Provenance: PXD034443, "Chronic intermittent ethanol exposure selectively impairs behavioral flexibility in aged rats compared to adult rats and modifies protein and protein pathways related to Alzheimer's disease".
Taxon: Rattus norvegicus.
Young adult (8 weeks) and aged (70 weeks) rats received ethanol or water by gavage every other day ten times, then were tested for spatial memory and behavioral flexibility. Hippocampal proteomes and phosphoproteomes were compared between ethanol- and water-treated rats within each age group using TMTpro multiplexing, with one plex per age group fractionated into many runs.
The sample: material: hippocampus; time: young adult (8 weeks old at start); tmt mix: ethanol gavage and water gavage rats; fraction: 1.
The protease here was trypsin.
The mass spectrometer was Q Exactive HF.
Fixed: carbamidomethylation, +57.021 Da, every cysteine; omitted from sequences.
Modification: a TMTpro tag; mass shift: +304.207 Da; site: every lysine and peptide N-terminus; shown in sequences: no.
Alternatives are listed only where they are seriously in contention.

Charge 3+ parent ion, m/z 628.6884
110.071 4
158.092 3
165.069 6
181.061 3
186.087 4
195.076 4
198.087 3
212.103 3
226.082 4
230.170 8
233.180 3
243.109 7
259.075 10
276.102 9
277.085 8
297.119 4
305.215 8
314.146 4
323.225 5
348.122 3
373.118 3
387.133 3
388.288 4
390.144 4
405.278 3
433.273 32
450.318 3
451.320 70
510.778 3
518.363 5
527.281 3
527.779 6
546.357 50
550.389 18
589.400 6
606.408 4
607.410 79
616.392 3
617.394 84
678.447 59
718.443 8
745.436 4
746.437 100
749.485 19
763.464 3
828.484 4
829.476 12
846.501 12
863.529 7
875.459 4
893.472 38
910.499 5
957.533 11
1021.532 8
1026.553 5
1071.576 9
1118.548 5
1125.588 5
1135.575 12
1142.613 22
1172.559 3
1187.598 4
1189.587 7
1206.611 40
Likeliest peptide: QLAEM(ox)QNAAGVK, secure, 99%
Mods: oxidation on M5
Formula: C68[13C]14H140N18[15N]4O25S
Calculated monoisotopic mass: 1883.0432 Da
Precursor error: +0.1 ppm
Share of listed intensity explained: 87%
Bonds covered: 11 of 11
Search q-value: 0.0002
Neutral mass: 1883.043 Da
Order not shown by the fragments: none
Peak identities:
158.09 internal NA-CO
186.09 internal NA
243.11 internal QN
259.08 internal EM(ox)-H2O
276.10 internal M(ox)Q
277.09 internal EM(ox)
305.22 cleaved tag
314.15 internal QNA
348.12 internal AEM(ox)
390.14 internal M(ox)QN
405.28 a1
433.27 b1
451.32 y1
518.36 a2
546.36 b2
550.39 y2
589.40 a3
607.41 y3
617.39 b3
678.45 y4
718.44 a4
746.44 b4
749.49 y5
829.48 b5-CH4SO
846.50 y6-NH3
863.53 y6
875.46 b5-H2O
893.47 b5
957.53 b6-CH4SO
1021.53 b6
1071.58 b7-CH4SO
1118.55 b7-NH3
1135.58 b7
1142.61 b8-CH4SO
1189.59 b8-NH3
1206.61 b8